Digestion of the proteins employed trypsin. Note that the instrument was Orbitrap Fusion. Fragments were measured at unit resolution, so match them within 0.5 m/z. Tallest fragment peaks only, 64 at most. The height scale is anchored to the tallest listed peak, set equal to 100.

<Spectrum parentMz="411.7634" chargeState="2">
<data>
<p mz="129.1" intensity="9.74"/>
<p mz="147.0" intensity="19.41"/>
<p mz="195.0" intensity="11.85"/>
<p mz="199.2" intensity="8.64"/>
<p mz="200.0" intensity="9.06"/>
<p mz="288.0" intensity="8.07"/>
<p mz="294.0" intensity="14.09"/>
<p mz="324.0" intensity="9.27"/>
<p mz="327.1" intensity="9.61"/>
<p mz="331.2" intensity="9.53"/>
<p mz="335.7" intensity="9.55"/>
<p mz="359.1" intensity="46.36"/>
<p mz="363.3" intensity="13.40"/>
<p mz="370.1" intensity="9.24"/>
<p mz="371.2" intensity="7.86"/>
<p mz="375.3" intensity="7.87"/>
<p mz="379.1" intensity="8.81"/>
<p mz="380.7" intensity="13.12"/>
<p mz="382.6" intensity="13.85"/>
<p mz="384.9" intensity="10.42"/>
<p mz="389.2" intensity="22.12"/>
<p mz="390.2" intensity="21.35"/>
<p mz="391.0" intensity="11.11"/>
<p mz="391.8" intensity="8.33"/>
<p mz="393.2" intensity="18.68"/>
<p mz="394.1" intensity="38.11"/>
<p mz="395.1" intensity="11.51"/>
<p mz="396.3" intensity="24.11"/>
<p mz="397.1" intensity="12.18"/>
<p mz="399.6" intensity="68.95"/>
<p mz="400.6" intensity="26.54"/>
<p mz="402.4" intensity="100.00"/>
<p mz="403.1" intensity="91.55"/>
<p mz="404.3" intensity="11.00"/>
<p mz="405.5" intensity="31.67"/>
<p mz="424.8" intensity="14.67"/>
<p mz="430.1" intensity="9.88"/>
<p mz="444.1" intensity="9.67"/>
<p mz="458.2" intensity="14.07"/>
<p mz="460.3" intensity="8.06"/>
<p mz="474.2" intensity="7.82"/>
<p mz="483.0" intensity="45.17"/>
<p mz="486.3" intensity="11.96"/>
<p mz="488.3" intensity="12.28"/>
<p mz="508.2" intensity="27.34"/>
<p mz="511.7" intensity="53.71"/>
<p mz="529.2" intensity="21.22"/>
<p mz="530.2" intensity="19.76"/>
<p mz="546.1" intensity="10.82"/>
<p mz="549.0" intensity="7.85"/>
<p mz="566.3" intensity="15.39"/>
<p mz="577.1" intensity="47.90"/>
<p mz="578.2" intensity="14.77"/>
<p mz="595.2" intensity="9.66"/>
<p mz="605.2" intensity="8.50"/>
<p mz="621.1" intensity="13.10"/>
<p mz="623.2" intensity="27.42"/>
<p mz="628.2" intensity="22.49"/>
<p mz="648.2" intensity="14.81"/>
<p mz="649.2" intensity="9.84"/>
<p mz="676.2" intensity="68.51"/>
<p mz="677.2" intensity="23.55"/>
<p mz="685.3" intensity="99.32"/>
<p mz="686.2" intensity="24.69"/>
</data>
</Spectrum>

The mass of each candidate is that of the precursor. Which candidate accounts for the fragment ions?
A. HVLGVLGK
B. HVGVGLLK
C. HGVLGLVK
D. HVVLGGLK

Choice C, HGVLGLVK. Ion types: b and y; matched: 4 for A, 7 for B, 9 for C and 5 for D.

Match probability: 95%
Interpreted peaks: 147.0 [y1], 195.0 [b2], 294.0 [b3], 359.1 [y3], 402.4 [prec-18^2], 529.2 [y5], 577.1 [b6], 578.2 [b6 isotope], 628.2 [y6], 676.2 [b7], 677.2 [b7 isotope], 685.3 [y7], 686.2 [y7 isotope]